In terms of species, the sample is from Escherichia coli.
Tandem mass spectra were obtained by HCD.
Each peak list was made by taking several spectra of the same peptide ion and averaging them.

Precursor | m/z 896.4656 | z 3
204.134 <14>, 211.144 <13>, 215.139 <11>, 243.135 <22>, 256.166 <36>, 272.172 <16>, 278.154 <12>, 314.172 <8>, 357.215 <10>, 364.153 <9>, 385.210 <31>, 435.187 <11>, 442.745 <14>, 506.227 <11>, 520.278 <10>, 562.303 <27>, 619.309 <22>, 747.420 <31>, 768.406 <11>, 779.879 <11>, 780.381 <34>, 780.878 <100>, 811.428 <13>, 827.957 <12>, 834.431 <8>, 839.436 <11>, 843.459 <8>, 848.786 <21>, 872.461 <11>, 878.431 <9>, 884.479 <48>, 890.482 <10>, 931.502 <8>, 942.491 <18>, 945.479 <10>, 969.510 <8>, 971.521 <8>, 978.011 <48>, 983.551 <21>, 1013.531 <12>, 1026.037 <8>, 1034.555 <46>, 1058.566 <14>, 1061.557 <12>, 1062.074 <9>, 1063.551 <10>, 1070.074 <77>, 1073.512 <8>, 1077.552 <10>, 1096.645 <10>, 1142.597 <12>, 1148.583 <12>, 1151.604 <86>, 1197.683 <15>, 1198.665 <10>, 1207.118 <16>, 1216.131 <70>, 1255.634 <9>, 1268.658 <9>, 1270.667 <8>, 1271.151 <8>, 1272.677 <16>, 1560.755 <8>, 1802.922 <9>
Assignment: AAIEYAIANDRDSVTLVHKGNIMK[+58.0055]
Conf.: 90%
Calculated mass: 2686.3748 Da
Protein: Isocitrate dehydrogenase [NADP] (icd, P08200)
Stretches of unproven order: A1-I3, Y5-A6, I7-V14, T15-V17, H18-K19, G20-K24
Annotation:
mz,ion
256.17,b3
357.22,a4
385.21,b4
619.31,b6
969.51,y17-H2O^2+
1026.04,b19-NH3^2+
1034.56,b19^2+
1061.56,y19-H2O^2+
1062.07,y19-H2O^2+ isotope
1198.67,y10
1802.92,b17